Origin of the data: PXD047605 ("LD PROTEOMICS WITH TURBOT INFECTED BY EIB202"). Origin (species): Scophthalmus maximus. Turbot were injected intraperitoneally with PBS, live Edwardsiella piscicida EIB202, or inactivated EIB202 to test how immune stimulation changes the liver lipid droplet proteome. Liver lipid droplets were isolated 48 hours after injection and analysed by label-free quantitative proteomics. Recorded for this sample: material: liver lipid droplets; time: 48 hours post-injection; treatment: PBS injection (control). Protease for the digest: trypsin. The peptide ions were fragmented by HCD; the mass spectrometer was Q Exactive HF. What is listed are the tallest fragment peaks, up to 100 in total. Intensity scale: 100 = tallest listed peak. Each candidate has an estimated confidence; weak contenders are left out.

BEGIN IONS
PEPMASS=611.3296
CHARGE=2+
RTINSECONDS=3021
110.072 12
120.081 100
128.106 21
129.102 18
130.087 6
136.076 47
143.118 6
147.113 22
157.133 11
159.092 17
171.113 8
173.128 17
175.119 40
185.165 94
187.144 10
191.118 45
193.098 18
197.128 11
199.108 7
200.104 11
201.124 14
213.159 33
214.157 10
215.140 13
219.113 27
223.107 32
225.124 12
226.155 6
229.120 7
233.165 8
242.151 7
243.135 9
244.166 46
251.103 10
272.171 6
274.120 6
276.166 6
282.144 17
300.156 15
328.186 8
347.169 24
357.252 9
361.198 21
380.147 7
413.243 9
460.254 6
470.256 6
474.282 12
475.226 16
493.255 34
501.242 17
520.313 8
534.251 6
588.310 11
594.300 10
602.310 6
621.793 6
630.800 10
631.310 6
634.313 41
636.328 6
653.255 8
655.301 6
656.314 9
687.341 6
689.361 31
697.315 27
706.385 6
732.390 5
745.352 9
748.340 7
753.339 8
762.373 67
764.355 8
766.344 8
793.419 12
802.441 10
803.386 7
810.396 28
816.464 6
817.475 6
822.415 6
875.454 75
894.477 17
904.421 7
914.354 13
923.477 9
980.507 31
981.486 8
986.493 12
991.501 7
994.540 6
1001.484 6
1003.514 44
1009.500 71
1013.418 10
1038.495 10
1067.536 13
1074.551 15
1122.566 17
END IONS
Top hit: VLDTSWYLPK (near certain)
Calculated monoisotopic mass: 1220.6441 Da | Precursor mass error: +0.4 ppm | Share of listed intensity explained: 26% | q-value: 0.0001
Annotated peaks: {"y1-H2O": 129.102, "y1-NH3": 130.087, "Imm-Y": 136.076, "y1": 147.113, "Imm-W": 159.092, "a2": 185.165, "b2": 213.159, "y2-H2O": 226.155, "y2": 244.166, "b3": 328.186, "y3": 357.252, "y4": 520.313, "y5-NH3": 689.361, "y5": 706.385, "y6": 793.419, "y7": 894.477, "y8": 1009.500}
Likely interfering peptide: FAQLQC[Carbamidomethyl]LWR (2+, m/z 611.31): y1 175.119, b2 219.113, b3 347.169, y2 361.198, b4 460.254, y3 474.282, b5 588.310, y4 634.313, b6 748.340, y5 762.373, y6 875.454, y7 1003.514, y8 1074.551